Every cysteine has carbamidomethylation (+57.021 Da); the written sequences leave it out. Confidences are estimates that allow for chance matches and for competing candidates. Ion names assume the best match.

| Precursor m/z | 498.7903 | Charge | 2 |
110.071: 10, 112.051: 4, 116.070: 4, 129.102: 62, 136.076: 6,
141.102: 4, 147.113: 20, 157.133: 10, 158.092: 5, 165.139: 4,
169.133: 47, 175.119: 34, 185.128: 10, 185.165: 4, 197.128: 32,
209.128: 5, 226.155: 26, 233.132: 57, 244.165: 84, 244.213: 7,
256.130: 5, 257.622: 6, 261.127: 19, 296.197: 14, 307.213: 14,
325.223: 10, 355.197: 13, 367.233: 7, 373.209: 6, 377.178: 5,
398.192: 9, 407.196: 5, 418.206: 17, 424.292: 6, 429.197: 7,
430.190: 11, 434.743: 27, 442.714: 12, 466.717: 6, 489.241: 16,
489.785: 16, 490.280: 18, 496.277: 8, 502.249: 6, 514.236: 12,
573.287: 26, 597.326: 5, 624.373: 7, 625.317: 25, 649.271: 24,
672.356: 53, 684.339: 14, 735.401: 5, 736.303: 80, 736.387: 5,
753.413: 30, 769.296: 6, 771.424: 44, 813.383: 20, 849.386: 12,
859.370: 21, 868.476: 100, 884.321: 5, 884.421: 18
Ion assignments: y1-18 = 129.102, y1 = 147.113, int PV-28 = 169.133, int PV = 197.128, b2-17 = 209.128, b2 = 226.155, y2 = 244.165, int PVV = 296.197, b3-18 = 307.213, b3 = 325.223, y3-18 = 355.197, int PVVA = 367.233, y3 = 373.209, b4 = 424.292, int VAEE = 429.197, y8^2 = 434.743, p-18^2 = 489.785, p-17^2 = 490.280, int PVVAE = 496.277, y4 = 502.249, y5 = 573.287, b6 = 624.373, int PVVAEE = 625.317, y6 = 672.356, b7-18 = 735.401, b7-17 = 736.387, b7 = 753.413, y7 = 771.424, y8 = 868.476
Candidates, best first:
  KPVVAEEPK (prob. 99%)
Mods: none
Molecular formula: C45H77N11O14
Calculated monoisotopic mass: 995.5651 Da
Precursor mass error: +0.9 ppm
Bonds covered: 8 of 8
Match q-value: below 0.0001
Observed mass: 995.566 Da
Residues the ladder does not order: none

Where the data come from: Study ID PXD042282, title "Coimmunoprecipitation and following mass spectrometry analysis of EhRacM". The biological source of the sample is Entamoeba histolytica HM-1:IMSS. Experimental condition: strain: HM-1:IMSS; material: trophozoites; genotype: HA-EhRacM overexpression; treatment: DSP crosslinking; medium: BIS medium; extract: anti-HA co-immunoprecipitation eluate. The sample was digested using trypsin. Instrument used: Orbitrap Fusion Lumos.